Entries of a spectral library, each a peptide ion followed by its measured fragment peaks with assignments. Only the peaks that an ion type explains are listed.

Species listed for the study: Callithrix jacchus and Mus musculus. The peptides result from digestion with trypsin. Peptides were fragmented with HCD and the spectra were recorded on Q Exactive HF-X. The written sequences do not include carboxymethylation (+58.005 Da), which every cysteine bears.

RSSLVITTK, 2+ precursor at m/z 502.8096
mz[72.081]=484 [immonium V]
mz[74.060]=378 [immonium T]
mz[84.081]=777 [immonium K-NH3]
mz[86.097]=951 [immonium L/I]
mz[112.087]=93 [immonium R-NH3]
mz[129.102]=999 [y1-H2O]
mz[130.086]=317 [y1-NH3]
mz[147.112]=756 [y1]
mz[248.160]=179 [y2]
mz[349.208]=128 [y3]
mz[543.323]=175 [b5]
mz[656.407]=134 [b6]
Conf.: very strong, 99%

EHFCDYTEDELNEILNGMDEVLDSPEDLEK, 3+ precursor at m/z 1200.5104
mz[267.108]=146 [b2]
mz[342.129]=145 [int. PED]
mz[357.176]=185 [y6-NH3++]
mz[389.239]=139 [y3]
mz[414.176]=115 [b3]
mz[504.267]=184 [y4]
mz[730.360]=840 [y6]
mz[817.392]=977 [y7]
mz[833.299]=149 [b13-H2O++]
mz[842.303]=255 [b13++]
mz[853.274]=207 [b6]
mz[932.419]=788 [y8]
mz[936.308]=98 [b7-H2O]
mz[954.319]=121 [b7]
mz[1045.503]=999 [y9]
mz[1065.350]=120 [b8-H2O]
mz[1083.364]=193 [b8]
mz[1144.570]=335 [y10]
mz[1180.388]=99 [b9-H2O]
mz[1198.394]=232 [b9]
mz[1273.616]=214 [y11]
mz[1309.417]=151 [b10-H2O]
mz[1327.434]=456 [b10]
mz[1388.639]=420 [y12]
mz[1440.519]=378 [b11]
mz[1519.682]=151 [y13]
mz[1554.562]=154 [b12]
mz[1576.700]=362 [y14]
mz[1665.589]=132 [b13-H2O]
mz[1673.718]=104 [y15-NH3]
mz[1683.605]=342 [b13]
mz[1690.749]=288 [y15]
mz[1796.697]=266 [b14]
mz[1803.834]=251 [y16]
mz[1909.802]=125 [b15]
Conf.: very strong, 98%